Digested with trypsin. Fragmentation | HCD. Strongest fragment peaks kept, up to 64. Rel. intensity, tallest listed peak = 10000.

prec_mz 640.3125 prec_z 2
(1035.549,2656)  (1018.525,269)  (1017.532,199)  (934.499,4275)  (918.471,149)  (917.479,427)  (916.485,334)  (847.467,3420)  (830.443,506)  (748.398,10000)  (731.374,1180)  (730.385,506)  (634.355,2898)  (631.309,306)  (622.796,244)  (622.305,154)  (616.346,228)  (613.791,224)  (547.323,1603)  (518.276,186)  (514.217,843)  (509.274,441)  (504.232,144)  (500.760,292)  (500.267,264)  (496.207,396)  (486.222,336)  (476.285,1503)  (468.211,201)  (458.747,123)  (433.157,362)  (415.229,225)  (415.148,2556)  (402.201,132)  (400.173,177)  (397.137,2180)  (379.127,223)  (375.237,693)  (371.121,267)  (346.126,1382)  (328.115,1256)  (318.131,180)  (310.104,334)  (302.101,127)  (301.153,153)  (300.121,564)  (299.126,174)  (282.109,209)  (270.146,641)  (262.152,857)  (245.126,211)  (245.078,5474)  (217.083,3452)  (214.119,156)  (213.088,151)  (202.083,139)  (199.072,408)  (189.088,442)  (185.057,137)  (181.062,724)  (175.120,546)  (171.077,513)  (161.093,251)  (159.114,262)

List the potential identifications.
DQ(+0.98)TSVNSATLSR [99%]

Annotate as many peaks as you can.
175.120 (y(1)+) | 262.152 (y(2)+) | 375.237 (y(3)+) | 476.285 (y(4)+) | 547.323 (y(5)+) | 634.355 (y(6)+) | 748.398 (y(7)+) | 847.467 (y(8)+) | 934.499 (y(9)+) | 1035.549 (y(10)+) | 518.276 (y(10)++) | 245.078 (b(2)+) | 346.126 (b(3)+) | 433.157 (b(4)+) | 245.126 (y(2)-NH3+) | 616.346 (y(6)-H2O+) | 730.385 (y(7)-H2O+) | 731.374 (y(7)-NH3+) | 830.443 (y(8)-NH3+) | 415.229 (y(8)-H2O++) | 916.485 (y(9)-H2O+) | 917.479 (y(9)-NH3+) | 458.747 (y(9)-H2O++) | 1017.532 (y(10)-H2O+) | 1018.525 (y(10)-NH3+) | 509.274 (y(10)-H2O++) | 328.115 (b(3)-H2O+) | 415.148 (b(4)-H2O+) | 514.217 (b(5)-H2O+) | 217.083 (a(2)+) | 318.131 (a(3)+) | 631.309 (p-H2O++) | 161.093 (internal-TS-CO) | 171.077 (internal-TS-H2O) | 189.088 (internal-TS) | 202.083 (internal-NS) | 214.119 (internal-VN) | 301.153 (internal-SVN) | 402.201 (internal-TSVN)

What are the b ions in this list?
b2, b3 and b4.

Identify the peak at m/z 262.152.
The identity of the m/z 262.152 peak is y(2)+: the last 2 residues (SR), charge 1+.